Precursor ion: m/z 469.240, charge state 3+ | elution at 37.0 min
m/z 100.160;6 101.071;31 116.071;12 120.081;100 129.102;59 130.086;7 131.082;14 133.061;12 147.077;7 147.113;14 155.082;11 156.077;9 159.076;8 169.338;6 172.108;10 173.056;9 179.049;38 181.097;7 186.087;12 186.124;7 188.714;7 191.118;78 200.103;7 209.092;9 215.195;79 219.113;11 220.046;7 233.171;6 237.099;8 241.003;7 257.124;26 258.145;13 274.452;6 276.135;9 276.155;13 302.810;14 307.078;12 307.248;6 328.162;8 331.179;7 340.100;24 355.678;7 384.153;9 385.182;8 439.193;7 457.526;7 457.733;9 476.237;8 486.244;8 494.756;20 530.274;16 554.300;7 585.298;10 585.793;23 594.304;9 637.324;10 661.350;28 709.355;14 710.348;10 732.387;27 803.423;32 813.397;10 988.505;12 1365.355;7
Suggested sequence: AFQAGQAAGKAEEK
Match confidence: very strong, 99%
Theoretical neutral mass: 1404.6997 Da
Matched intensity: 60%
Bonds covered: 9 of 13
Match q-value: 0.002
Neutral mass: 1404.698 Da
Cleavage: one end was not made by the enzyme
Order taken from the database: A1-F2, G5-Q6, G9-K10, A11-E12
Fragment assignments: 120.081 -> immonium F, 191.118 -> a2, 129.102 -> y1-18, 803.423 -> y8, 101.071 -> immonium Q, 661.350 -> y6, 732.387 -> y7, 257.124 -> QAG internal, 585.793 -> y12-17^2, 494.756 -> y10^2, 530.274 -> y11^2, 147.113 -> y1, 258.145 -> y2-18, 276.155 -> y2, 186.087 -> GQ internal, 988.505 -> y10, 219.113 -> b2, 585.298 -> y12-18^2, 172.108 -> QA-28 internal, 457.733 -> y9-17^2, 276.135 -> FQ internal, 594.304 -> y12^2, 385.182 -> QAGQ internal, 476.237 -> y4, 486.244 -> y10-17^2, 328.162 -> AGQA internal, 130.086 -> y1-17, 186.124 -> GK internal, 331.179 -> y6^2, 200.103 -> QA internal

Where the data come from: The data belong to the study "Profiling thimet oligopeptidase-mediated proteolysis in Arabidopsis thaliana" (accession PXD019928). The biological material was derived from Arabidopsis thaliana. The sample: strain: Col-0; material: leaf (rosette); time: 6 weeks; extract: TCA/acetone extract, SCX peptide enrichment. Protein cleavage by trypsin. Instrument used: Q Exactive HF-X.